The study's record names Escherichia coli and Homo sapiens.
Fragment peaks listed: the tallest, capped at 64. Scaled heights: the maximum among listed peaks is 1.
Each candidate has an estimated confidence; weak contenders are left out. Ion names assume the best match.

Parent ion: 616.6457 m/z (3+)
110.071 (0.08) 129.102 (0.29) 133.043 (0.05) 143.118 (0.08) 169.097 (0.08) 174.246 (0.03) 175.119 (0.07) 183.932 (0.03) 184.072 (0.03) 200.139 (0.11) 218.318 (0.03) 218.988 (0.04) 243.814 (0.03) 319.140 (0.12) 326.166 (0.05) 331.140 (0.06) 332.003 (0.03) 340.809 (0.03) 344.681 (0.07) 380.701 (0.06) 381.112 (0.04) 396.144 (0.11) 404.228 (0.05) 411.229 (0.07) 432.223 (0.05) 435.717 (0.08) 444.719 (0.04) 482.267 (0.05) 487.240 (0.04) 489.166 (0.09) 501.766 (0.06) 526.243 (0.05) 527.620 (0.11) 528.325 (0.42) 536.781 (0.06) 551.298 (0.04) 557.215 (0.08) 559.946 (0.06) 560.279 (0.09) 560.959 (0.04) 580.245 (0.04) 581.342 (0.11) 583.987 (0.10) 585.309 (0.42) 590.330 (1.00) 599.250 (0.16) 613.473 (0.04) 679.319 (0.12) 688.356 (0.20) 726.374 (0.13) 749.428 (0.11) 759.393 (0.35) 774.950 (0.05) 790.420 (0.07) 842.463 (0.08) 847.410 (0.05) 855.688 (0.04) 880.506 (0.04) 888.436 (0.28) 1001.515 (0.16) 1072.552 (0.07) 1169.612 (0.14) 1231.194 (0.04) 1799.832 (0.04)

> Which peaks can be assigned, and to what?
y10++ 585.309; y4 528.325; y6 759.393; y7 888.436; y5 688.356; y8 1001.515; y10 1169.612; y13-H3PO4++ 726.374; b6 679.319; int. AK 200.139; b8-H3PO4 749.428; b6-H3PO4 581.342; p-H3PO4+++ 583.987; y14+++ M+1 560.279; int. PA 169.097; y7-H2O++ 435.717; a2 143.118; y9 1072.552; y1 175.119; y5++ 344.681; int. PALE 411.229; y14-H3PO4++ 790.420; y9++ 536.781; y14+++ 559.946; b5-H3PO4 482.267; b8 847.410; immonium C(cam) 133.043; y7++ 444.719; b5 580.245; int. S[Phospho]NV 381.112

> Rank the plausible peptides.
VAKS[Phospho]NVPALEAC[Carbamidomethyl]PQKR
Probability: 99%